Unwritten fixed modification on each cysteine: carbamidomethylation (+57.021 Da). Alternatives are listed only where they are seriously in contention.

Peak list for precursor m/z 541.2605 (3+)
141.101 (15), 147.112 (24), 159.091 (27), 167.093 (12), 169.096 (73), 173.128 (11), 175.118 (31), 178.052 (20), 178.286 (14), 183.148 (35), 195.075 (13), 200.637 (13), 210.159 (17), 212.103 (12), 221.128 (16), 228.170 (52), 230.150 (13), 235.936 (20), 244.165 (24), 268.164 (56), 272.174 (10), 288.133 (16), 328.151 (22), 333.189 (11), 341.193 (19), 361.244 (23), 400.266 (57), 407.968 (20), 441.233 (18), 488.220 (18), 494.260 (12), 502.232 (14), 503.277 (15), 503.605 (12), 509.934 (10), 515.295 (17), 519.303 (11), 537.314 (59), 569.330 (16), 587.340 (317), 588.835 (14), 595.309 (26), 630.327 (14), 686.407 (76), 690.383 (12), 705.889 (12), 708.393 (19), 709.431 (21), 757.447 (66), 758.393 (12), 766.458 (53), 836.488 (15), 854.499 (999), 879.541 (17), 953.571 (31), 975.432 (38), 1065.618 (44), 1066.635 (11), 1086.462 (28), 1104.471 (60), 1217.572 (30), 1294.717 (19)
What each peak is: 175.118 is y1 | 200.637 is y3++ | 230.150 is a3 | 400.266 is y3 | 488.220 is y8++ | 515.295 is y4 | 630.327 is y5 | 758.393 is y6 | 975.432 is y8 | 1086.462 is y9-H2O | 1104.471 is y9 | 1217.572 is y10
Suggested sequence: VGTFLEGCQDDPKR
Reliability: 0.90
PTMs: only the fixed ones
Formula: C68H108N20O24S
Error: +1.9 ppm
Matched intensity: 12%
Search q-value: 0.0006
Stretches of unproven order: V1-F4, G7-C8, P12-K13

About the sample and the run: The sample analysed here came from Mus musculus. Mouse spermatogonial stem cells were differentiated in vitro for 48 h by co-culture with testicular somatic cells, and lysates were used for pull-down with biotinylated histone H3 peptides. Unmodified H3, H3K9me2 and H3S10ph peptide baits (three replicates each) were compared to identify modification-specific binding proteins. Recorded for this sample: strain: EGFP-SSC cell line; material: spermatogonial stem cell lysate; treatment: H3S10ph peptide bait; time: 48 h differentiation co-culture; extract: biotin-streptavidin peptide pull-down, on-bead digest. For digestion, trypsin was used. The peptides were measured on Orbitrap Fusion Lumos. Processing: isotope clusters collapsed and converted to charge 1; other peaks left as measured.